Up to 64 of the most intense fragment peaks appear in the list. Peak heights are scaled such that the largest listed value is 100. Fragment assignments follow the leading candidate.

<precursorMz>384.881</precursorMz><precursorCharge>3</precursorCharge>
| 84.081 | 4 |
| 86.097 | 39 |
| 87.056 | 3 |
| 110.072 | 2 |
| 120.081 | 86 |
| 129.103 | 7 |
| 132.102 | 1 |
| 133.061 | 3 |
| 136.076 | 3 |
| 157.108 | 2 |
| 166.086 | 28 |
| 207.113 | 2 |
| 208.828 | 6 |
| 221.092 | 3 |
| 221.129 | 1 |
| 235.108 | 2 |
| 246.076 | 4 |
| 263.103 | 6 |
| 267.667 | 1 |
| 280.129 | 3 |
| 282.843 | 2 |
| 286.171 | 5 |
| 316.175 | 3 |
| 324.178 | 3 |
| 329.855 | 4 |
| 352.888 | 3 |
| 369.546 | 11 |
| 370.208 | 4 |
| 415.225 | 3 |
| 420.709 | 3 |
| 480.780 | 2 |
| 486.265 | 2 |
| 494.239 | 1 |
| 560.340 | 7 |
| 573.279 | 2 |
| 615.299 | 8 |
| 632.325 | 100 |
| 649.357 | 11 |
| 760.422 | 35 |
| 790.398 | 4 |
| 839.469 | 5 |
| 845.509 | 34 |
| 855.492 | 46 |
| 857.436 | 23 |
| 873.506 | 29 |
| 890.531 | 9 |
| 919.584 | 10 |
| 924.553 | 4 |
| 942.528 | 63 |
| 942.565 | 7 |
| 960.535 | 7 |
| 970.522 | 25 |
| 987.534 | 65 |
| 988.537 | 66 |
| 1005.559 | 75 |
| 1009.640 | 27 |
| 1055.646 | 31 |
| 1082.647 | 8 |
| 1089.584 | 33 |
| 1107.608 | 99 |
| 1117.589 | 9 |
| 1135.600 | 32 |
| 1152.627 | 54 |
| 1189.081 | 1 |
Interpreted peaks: 166.086: y1 +F, 280.129: y2 +N, 157.108: b2 2+ +RR, 632.325: b5 +FGD, 760.422: b6 +K, 873.506: b7 +L, 263.103: y2-NH3, 615.299: b5-NH3, 855.492: b7-H2O, 970.522: b8-NH3, 845.509: a7, 1152.627: parent, 84.081: immonium K-NH3, 86.097: immonium L/I, 87.056: immonium N, 120.081: immonium F
Candidate: RRFGDKLNF - firm
Mods: none | Calculated mass: 1151.6200 Da | Share of listed intensity explained: 42% | Backbone bonds with an ion: 5 of 8 | Taxon: Homo sapiens | Precursor neutral mass: 1151.621 Da | Residues whose order the peaks leave open: F3-D5

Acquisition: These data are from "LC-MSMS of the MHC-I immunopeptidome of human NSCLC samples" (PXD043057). This sample is of Homo sapiens origin. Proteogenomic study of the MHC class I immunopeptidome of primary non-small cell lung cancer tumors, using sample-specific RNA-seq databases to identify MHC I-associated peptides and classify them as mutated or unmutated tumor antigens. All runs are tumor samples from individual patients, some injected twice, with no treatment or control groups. Experimental condition: material: lung tumor tissue; clinical group: non-small cell lung carcinoma; extract: MHC class I immunoprecipitation (W6/32), eluted peptides. The workflow contained no protease digestion step. Instrument: orbitrap.